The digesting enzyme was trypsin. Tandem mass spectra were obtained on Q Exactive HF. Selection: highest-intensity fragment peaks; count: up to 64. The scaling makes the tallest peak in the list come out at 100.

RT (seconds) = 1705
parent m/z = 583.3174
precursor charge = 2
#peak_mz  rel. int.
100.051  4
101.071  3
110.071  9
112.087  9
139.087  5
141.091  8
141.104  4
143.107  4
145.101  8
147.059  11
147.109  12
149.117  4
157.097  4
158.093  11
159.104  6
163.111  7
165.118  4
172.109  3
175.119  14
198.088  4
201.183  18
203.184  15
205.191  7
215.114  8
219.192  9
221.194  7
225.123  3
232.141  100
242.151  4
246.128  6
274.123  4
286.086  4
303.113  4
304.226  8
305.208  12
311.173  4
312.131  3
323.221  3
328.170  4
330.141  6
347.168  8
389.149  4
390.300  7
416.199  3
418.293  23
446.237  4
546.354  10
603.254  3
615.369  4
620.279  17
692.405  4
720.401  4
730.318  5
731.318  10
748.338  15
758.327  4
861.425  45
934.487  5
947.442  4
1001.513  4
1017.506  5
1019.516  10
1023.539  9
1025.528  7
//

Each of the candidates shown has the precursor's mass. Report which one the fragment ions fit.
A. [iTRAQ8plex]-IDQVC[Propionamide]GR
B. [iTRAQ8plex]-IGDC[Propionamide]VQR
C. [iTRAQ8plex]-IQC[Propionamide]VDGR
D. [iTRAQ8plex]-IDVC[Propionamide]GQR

The answer is C, [iTRAQ8plex]-IQC[Propionamide]VDGR.

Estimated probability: 90%
Fragment assignments: [(101.071, "Q immonium"), (112.087, "R-NH3 immonium"), (158.093, "y1-NH3+"), (175.119, "y1+"), (215.114, "y2-NH3+"), (232.141, "y2+"), (246.128, "int(C[Propionamide]V-CO)"), (274.123, "int(C[Propionamide]V)"), (303.113, "int(QC[Propionamide])"), (330.141, "y3-NH3+"), (347.168, "y3+"), (389.149, "int(C[Propionamide]VD)"), (390.300, "a1+"), (418.293, "b1+"), (446.237, "y4+"), (546.354, "b2+"), (603.254, "y5-NH3+"), (620.279, "y5+"), (692.405, "a3+"), (720.401, "b3+"), (730.318, "y6-H2O+"), (731.318, "y6-NH3+"), (748.338, "y6+"), (934.487, "b5+")]